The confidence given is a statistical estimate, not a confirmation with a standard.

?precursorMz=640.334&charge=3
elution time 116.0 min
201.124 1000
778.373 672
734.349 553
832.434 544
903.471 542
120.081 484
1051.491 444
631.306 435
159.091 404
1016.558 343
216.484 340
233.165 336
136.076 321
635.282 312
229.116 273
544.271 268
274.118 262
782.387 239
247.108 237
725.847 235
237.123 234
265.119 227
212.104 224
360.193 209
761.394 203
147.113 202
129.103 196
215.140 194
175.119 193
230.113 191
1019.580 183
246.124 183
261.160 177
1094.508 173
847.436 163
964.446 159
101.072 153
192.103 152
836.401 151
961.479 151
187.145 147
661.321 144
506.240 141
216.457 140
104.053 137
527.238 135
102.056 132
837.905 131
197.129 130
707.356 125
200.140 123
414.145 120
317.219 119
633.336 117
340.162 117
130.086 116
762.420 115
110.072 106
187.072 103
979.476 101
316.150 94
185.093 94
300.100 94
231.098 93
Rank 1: ITLTEIEPSVETTTQEK, highly likely
Modified residues: none
Monoisotopic mass: 1917.9783 Da
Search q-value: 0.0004
Protein's organism: Homo sapiens
Measured neutral mass: 1917.980 Da
Order not fixed by the main ion series: I1-T2, L3-V10, T12-E16
Fragment annotation: 147.113 is y1+, 707.356 is y6+, 836.401 is y7+, 215.140 is b2+, 129.103 is y1-H2O+, 130.086 is y1-NH3+, 197.129 is b2-H2O+, 187.145 is a2+, 101.072 is imm Q, 102.056 is imm E
Likely also present: EGMNIVEAMER/2 at m/z 639.80, with 175.119 is y1+, 187.072 is b2+, 506.240 is y4+, 635.282 is y5+, 734.349 is y6+, 847.436 is y7+, 961.479 is y8+

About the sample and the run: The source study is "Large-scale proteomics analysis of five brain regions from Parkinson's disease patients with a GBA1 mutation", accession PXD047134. The sample was taken from Homo sapiens. Sample details: material: brain tissue; clinical group: idiopathic Parkinson's disease. Enzyme: trypsin. Acquired on Q Exactive HF with HCD.